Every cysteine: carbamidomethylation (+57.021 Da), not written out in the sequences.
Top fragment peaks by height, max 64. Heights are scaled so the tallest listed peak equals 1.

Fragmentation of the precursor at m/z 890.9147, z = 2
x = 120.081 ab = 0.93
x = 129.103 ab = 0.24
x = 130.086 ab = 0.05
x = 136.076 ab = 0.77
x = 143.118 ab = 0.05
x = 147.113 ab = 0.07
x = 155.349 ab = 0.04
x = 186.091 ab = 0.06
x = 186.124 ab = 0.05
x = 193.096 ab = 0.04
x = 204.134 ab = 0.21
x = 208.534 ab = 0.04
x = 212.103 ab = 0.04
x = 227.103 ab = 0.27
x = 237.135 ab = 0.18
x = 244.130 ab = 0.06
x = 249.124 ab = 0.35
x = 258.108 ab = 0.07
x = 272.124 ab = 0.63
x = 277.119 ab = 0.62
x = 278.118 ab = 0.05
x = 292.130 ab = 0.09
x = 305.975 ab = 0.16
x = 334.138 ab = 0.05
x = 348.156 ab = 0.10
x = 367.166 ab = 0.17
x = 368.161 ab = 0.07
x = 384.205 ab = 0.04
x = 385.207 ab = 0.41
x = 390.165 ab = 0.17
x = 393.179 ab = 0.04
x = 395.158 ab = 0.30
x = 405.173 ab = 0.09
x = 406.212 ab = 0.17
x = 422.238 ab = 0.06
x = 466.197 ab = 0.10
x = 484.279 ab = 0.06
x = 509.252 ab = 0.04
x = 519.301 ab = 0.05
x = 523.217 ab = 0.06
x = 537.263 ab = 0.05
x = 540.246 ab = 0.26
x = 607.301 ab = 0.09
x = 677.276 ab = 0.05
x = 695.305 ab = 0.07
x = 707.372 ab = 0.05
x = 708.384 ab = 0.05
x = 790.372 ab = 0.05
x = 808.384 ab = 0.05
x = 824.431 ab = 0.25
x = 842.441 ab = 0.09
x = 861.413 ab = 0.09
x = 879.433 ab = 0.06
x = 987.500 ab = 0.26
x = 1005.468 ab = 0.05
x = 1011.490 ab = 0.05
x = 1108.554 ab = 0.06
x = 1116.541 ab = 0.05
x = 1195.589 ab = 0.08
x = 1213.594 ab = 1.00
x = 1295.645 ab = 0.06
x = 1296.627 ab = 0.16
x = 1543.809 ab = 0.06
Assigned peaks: [(147.113, "y1 +K"), (204.134, "y2 +G"), (406.212, "y4 +AM"), (519.301, "y5 +L"), (824.431, "y8 +FGT"), (987.500, "y9 +Y"), (1116.541, "y10 +E"), (1213.594, "y11 +P"), (607.301, "y11 2+"), (277.119, "b2 +FE"), (348.156, "b3 +A"), (405.173, "b4 +G"), (129.103, "y1-H2O"), (130.086, "y1-NH3"), (186.124, "y2-H2O"), (1195.589, "y11-H2O"), (808.384, "y15-H2O 2+"), (249.124, "a2"), (227.103, "PE internal"), (258.108, "EAG internal"), (292.130, "AGY internal"), (368.161, "YFG internal"), (390.165, "YPE internal"), (695.305, "PEYFGT internal"), (120.081, "imm. F"), (136.076, "imm. Y")]
Interpretation: FEAGYPEYFGTLAMGK
Reliability: 0.99
Mods: none; Calculated monoisotopic mass: 1779.8178 Da; Precursor mass error: -1.7 ppm; Intensity explained: 62%; From protein: Aminotransferase (CD630_30320, Q184M0); Organism: Clostridioides difficile; Stretches of unproven order: F1-E2, F9-T11, A13-M14

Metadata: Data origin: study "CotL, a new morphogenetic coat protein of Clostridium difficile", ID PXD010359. This one is from Clostridioides difficile 630. Sample conditions: strain: 630; material: spores; extract: total spore proteins, urea 8 M. Digestion enzyme: trypsin. The instrument in this experiment was Q Exactive HF; ions were fragmented by HCD.